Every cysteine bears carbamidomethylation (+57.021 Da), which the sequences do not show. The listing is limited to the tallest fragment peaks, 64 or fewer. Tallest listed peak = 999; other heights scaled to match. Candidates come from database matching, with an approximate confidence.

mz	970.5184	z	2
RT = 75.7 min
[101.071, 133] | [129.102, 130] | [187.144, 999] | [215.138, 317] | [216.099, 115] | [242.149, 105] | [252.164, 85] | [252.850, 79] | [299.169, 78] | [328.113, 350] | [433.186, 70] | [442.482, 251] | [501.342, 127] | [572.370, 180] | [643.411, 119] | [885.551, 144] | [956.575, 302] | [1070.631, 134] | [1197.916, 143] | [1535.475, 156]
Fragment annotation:
501.342: y4
572.370: y5 +A
643.411: y6 +A
885.551: y8 +IE
956.575: y9 +A
1070.631: y10 +N
215.138: b2 +TI
129.102: y1-H2O
187.144: a2
216.099: TN internal
242.149: LQ internal
299.169: LNA internal
328.113: PDD internal
101.071: immonium Q
Assignment: TITNPDDLNAIEAALQLK
Estimated confidence: very likely
Modified residues: none; Molecular formula: C84H142N22O30; Calculated mass: 1939.0262 Da; Bonds covered: 7 of 17; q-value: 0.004; Protein: Electron transfer flavoprotein alpha/beta-subunit N-terminal domain-containing protein (HMPREF9195_00089, A0AA87NU80); Precursor neutral mass: 1939.022 Da

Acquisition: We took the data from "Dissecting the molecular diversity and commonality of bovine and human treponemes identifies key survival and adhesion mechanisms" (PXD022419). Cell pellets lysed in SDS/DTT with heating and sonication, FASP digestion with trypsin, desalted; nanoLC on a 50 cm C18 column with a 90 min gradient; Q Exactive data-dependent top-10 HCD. The sample: material: cell pellet. Digestion protease: trypsin. Mass spectrometer used: Q Exactive.